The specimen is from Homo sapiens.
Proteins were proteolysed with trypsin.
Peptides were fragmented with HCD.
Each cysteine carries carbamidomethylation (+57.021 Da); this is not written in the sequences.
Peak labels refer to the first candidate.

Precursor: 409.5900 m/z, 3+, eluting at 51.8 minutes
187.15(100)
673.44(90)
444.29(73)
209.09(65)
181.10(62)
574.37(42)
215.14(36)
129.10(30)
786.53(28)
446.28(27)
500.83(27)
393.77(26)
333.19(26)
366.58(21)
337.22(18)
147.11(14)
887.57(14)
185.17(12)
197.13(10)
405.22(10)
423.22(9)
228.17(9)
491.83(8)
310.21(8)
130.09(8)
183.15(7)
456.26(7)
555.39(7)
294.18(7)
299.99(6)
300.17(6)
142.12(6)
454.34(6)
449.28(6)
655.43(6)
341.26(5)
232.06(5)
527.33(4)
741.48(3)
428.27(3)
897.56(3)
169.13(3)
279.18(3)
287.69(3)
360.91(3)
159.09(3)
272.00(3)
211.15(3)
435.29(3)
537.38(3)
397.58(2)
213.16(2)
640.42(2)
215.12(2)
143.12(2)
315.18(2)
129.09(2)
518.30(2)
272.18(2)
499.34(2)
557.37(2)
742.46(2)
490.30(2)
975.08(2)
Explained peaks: 147.11 is y1 +K, 333.19 is y2 +W, 446.28 is y3 +L, 574.37 is y4 +K, 287.69 is y4²⁺, 673.44 is y5 +V, 337.22 is y5²⁺, 786.53 is y6 +I, 393.77 is y6²⁺, 887.57 is y7 +T, 444.29 is y7²⁺, 500.83 is y8²⁺ +L, 366.58 is y9³⁺ +P, 129.10 is y1-H2O, 130.09 is y1-NH3, 315.18 is y2-H2O, 428.27 is y3-H2O, 279.18 is y4-NH3²⁺, 435.29 is y7-H2O²⁺, 491.83 is y8-H2O²⁺, 209.09 is b2-H2O, 423.22 is b4-H2O, 183.15 is int(PL-CO), 185.17 is int(IV-CO), 187.15 is int(LT-CO), 197.13 is int(LT-H2O), 211.15 is int(PL), 213.16 is int(IV), 215.14 is int(LT), 228.17 is int(VK), 272.18 is int(LW-CO), 300.17 is int(LW), 341.26 is int(IVK), 454.34 is int(IVKL), 159.09 is imm. W
Ranked matches:
- EPLTIVKLWK (confidence 99%)
Calculated monoisotopic mass: 1225.7434 Da
Bond coverage: 9 of 9
From protein: tRNA-splicing endonuclease subunit Sen2 (TSEN2, Q8NCE0)
Location: 321-330
Species: Homo sapiens
Precursor neutral mass: 1225.748 Da
Residues whose order the peaks leave open: none